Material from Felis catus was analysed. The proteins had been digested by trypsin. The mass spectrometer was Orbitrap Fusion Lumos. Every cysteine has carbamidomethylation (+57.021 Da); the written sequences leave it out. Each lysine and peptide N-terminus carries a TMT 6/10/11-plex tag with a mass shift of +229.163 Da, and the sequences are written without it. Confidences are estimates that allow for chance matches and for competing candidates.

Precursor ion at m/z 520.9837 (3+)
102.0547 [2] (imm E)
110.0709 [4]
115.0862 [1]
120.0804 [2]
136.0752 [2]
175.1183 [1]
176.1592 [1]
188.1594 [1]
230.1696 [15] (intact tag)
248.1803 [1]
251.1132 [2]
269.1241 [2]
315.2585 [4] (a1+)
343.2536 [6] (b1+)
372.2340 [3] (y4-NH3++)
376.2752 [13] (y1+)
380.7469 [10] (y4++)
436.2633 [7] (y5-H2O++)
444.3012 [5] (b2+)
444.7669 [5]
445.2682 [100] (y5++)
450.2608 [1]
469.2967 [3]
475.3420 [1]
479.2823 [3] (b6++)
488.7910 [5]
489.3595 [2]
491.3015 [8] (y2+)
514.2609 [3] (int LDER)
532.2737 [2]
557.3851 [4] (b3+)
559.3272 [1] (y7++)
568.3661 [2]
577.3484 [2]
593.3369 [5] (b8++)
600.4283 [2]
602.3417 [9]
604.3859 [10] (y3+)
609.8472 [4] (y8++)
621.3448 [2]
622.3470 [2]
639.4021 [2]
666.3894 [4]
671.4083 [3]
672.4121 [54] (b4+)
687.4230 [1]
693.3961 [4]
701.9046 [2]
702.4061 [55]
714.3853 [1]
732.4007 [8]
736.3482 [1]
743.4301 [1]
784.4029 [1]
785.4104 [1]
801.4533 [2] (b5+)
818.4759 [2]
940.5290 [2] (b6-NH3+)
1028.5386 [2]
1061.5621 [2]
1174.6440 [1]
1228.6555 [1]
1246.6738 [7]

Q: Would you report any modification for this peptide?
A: The answer is no.

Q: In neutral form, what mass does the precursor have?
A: It comes to 1559.929 Da, via (m/z − 1.00728) × 3.

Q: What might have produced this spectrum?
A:
1. ITLDERLDK 99%